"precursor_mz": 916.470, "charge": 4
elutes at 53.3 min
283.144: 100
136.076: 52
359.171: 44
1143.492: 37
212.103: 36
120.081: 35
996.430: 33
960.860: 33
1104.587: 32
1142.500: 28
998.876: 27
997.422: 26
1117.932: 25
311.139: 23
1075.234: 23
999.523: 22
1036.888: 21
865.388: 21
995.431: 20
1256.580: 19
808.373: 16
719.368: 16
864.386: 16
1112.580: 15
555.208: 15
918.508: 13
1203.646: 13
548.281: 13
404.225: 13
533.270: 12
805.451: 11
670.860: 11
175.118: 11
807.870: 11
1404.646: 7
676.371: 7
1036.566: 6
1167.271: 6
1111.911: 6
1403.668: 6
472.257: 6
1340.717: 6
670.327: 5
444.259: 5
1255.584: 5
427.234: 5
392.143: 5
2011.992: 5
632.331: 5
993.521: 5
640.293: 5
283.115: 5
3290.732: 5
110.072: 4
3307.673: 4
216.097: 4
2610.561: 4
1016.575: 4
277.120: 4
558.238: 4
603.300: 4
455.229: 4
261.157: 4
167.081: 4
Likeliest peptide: YFEDIN[+0.9840]PEELPRLLSATYAVHVWNKKSQGTR (prob. 80%); YFEDINPEELPRLLSATYAVHVWNKKSQGTR isolated at M+1 (prob. 10%)
The 1 Da shift has two readings: isotope or deamidation.
From protein: Lactosylceramide 4-alpha-galactosyltransferase (A4GALT, Q9NPC4) | Location: 295-325 | Species: Homo sapiens | Observed mass: 3661.851 Da
Fragment ions (best match): y1 175.118; y5 548.281; y6 676.371; y8 918.508; y9 1104.587; y10 1203.646; y11 1340.717; y11²⁺ 670.860; y25³⁺ 960.860; y27³⁺ 1036.888; y28³⁺ 1075.234; y30³⁺ 1167.271; b2 311.139; b4 555.208; a2 283.144; int(SQ) 216.097; int(FE) 277.120; int(FED) 392.143; H immonium 110.072; F immonium 120.081; Y immonium 136.076

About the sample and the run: Sample origin: Homo sapiens. Proteins were subjected to digestion with trypsin. Fragmentation was carried out by HCD.